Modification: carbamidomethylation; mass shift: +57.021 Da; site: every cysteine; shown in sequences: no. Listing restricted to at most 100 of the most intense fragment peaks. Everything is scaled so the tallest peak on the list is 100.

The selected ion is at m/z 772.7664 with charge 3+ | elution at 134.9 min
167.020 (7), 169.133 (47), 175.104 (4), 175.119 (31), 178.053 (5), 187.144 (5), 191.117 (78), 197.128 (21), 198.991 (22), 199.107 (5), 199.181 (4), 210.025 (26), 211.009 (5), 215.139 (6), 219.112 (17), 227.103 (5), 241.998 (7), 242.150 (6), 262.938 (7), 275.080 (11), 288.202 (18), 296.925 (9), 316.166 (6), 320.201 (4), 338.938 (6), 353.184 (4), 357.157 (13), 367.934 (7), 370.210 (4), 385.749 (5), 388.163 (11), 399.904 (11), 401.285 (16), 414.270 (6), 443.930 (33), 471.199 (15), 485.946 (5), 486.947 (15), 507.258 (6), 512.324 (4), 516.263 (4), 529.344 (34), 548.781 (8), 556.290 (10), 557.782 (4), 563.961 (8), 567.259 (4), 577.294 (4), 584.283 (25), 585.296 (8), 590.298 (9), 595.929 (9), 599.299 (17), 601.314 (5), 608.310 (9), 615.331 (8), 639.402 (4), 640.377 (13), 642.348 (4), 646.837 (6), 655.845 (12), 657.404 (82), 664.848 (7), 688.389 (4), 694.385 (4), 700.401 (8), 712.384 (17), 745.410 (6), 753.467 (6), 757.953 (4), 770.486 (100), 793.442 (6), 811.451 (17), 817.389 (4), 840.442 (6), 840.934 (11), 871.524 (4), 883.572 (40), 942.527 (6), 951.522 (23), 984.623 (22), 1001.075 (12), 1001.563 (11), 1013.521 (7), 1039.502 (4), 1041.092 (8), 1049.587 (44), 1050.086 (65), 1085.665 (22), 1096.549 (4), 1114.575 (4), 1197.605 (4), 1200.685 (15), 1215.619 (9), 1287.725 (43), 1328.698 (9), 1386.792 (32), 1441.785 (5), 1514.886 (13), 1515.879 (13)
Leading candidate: AFPVCNLKVSDTTLLQQLIR
Estimated confidence: 99%
Mods: only the fixed ones
Elemental formula: C103H174N28O30S
Monoisotopic mass: 2315.2671 Da
Precursor error: +4.4 ppm
Matched intensity: 66%
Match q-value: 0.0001
Order not shown by the fragments: A1-F2, C5-L7
Annotated peaks:
internal PV-CO	169.13
y1	175.12
internal TL-CO	187.14
a2	191.12
internal PV	197.13
internal TL	215.14
b2	219.11
internal LQ	242.15
internal CN	275.08
y2	288.20
b3	316.17
internal PVC	357.16
internal LQQ	370.21
y6++	385.75
internal CNL	388.16
y3	401.29
internal PVCN	471.20
y4-NH3	512.32
internal CNLK	516.26
y4	529.34
internal PVCNL	584.28
y5-NH3	640.38
y5	657.40
internal PVCNLK	712.38
y6-NH3	753.47
y13++	757.95
y6	770.49
y7	883.57
y16-H2O++	942.53
y16++	951.52
y8	984.62
y18++	1049.59
y18++ isotope	1050.09
y9	1085.67
y10	1200.69
y11	1287.73
y12	1386.79
y13	1514.89
y13 isotope	1515.88

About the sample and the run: The study covers Leishmania tarentolae and Trypanosoma cruzi cruzi. Proteolysis: trypsin. The data come from Q Exactive.